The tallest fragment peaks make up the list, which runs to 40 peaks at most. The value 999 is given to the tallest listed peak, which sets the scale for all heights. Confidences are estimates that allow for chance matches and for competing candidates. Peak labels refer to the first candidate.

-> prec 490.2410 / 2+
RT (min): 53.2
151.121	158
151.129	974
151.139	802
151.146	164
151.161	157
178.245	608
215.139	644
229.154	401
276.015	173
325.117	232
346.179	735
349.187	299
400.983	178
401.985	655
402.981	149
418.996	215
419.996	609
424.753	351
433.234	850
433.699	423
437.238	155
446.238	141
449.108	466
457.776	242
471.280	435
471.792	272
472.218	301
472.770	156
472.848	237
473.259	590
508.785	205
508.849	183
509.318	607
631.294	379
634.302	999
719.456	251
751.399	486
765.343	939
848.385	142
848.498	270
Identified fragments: [(215.139, "y2 +PV"), (346.179, "y3 +M"), (631.294, "y6 +PGM"), (349.187, "b4"), (446.238, "b5 +P"), (634.302, "b7 +GM"), (765.343, "b8 +M")]
Top hit: GPPPPGMMPV, probability 0.90
Mods: none; Elemental formula: C44H70N10O11S2; Mass error: +0.8 ppm; Cleavages seen: 4 of 9; Protein: U1 small nuclear ribonucleoprotein C (SNRPC, P09234); Residues: 107-116; Protein's organism: Homo sapiens; Order taken from the database: G1-P4, G6-M7, P9-V10
Probably mixed in: RPAAIPIEI, charge 2, m/z 490.30; its peaks: y4 471.280, b5 509.318, b7 719.456, b8 848.498

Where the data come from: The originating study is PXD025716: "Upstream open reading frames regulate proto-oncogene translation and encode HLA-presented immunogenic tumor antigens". Sample origin: Homo sapiens. The sample: material: CD34-enriched hematopoietic progenitor cells from mobilized blood; clinical group: benign (no hematological malignancy); extract: HLA class I peptides (W6/32 immunoaffinity); method: nano-LC-MS/MS, Orbitrap Fusion Lumos, CID, positive. Proteolytic digestion was not part of the sample preparation. Fragmentation used: CID.